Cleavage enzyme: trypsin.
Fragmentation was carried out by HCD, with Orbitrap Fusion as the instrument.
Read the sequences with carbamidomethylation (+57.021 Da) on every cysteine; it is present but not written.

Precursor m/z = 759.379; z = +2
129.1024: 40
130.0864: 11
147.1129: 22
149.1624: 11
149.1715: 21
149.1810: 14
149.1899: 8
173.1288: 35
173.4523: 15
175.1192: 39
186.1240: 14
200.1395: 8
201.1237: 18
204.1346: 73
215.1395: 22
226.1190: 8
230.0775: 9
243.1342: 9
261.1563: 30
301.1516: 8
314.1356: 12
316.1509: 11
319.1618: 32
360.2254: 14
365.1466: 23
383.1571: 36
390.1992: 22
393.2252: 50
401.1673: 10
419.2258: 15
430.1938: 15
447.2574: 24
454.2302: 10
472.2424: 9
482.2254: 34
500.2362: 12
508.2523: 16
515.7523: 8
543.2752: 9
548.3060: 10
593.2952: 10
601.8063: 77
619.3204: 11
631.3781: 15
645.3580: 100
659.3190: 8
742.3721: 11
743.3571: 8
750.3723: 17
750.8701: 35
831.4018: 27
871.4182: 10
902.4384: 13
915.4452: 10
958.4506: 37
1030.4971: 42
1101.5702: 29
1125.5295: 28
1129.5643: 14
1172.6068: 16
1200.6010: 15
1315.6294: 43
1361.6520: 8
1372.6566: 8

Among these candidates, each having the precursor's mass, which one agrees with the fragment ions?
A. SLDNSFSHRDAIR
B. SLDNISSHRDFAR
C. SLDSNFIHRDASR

Option B.

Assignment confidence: 0.99
Interpreted peaks: y1 = 175.1192 | y3 = 393.2252 | y4 = 508.2523 | y10++ = 601.8063 | y11++ = 659.3190 | b2 = 201.1237 | b3 = 316.1509 | b4 = 430.1938 | b5 = 543.2752 | b10 = 1125.5295 | y7-NH3 = 871.4182 | y8-NH3 = 958.4506 | y10-NH3++ = 593.2952 | a2 = 173.1288 | precursor-H2O++ = 750.3723 | precursor-NH3++ = 750.8701